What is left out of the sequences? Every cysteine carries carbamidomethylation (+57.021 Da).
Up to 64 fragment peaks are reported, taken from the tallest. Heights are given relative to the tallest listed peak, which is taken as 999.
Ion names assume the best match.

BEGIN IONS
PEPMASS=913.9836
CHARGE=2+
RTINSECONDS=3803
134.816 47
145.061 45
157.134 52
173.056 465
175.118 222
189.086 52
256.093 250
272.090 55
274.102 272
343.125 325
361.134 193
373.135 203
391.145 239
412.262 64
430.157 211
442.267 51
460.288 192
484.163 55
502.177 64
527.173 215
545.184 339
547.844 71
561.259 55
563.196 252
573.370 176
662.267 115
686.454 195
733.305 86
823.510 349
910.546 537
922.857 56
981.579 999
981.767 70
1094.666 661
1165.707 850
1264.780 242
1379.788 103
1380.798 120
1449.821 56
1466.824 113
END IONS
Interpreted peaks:
- 175.12: y_1+ +R
- 460.29: y_4+ +TAL
- 573.37: y_5+ +L
- 686.45: y_6+ +I
- 823.51: y_7+ +H
- 910.55: y_8+ +S
- 981.58: y_9+ +A
- 1094.67: y_10+ +L
- 547.84: y_10++
- 1165.71: y_11+ +A
- 1264.78: y_12+ +V
- 1379.79: y_13+ +D
- 1466.82: y_14+ +S
- 173.06: b_1+ +[+43.0058]-E
- 274.10: b_2+ +T
- 361.13: b_3+ +S
- 563.20: b_5+ +SD
- 662.27: b_6+ +V
- 733.31: b_7+ +A
- 1449.82: y_14-NH3+
- 256.09: b_2-H2O+
- 343.13: b_3-H2O+
- 430.16: b_4-H2O+
- 545.18: b_5-H2O+
- 145.06: a_1+
- 189.09: internal TS
- 391.15: internal TSSD
- 1380.80: y_13+ 13C
Possible sequences:
#1 [+43.0058]-ETSSDVALASHILTALR, probability 0.99
Calculated monoisotopic mass: 1825.9534 Da
Organism: Homo sapiens
Neutral mass: 1825.953 Da

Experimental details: In terms of species, the sample is from Homo sapiens. Conditions of this sample: material: lung tissue; clinical group: lung squamous cell carcinoma tumor; method: label-free LC-MS/MS, Q Exactive, basic reversed-phase fractionation; fraction: bRPLC fraction 08. Proteins were subjected to digestion with trypsin. Precursors were fragmented using HCD.